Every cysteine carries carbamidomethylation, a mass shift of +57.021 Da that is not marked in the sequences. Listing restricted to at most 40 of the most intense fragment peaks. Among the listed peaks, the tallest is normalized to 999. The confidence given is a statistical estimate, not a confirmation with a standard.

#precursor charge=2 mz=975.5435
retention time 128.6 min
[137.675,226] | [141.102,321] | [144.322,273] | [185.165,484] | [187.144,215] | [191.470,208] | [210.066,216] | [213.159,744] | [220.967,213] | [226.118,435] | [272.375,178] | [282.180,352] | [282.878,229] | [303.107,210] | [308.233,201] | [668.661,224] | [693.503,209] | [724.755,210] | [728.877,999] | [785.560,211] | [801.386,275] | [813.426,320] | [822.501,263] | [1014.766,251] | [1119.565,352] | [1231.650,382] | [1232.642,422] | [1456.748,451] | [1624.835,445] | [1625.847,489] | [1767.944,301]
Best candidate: LVLPAPQISDAELEEVVK
Assignment confidence: weak, 60%
Observed mass: 1949.072 Da
Fragment ions:
[137.675,226] = ? | [141.102,321] = ? | [144.322,273] = ? | [185.165,484] = a2+ | [187.144,215] = ? | [191.470,208] = ? | [210.066,216] = ? | [213.159,744] = b2+ | [220.967,213] = ? | [226.118,435] = ? | [272.375,178] = ? | [282.180,352] = internal LPA | [282.878,229] = ? | [303.107,210] = ? | [308.233,201] = b3-H2O+ | [668.661,224] = ? | [693.503,209] = ? | [724.755,210] = ? | [728.877,999] = y13++ | [785.560,211] = ? | [801.386,275] = ? | [813.426,320] = ? | [822.501,263] = ? | [1014.766,251] = ? | [1119.565,352] = ? | [1231.650,382] = ? | [1232.642,422] = ? | [1456.748,451] = y13+ | [1624.835,445] = y15+ | [1625.847,489] = y15+ isotope | [1767.944,301] = ?

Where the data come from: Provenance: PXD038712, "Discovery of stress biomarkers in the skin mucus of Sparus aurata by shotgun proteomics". Derived from Sparus aurata. Sample details: material: skin mucus; treatment: hypoxia. Protease for the digest: trypsin. Acquisition was done on Q Exactive.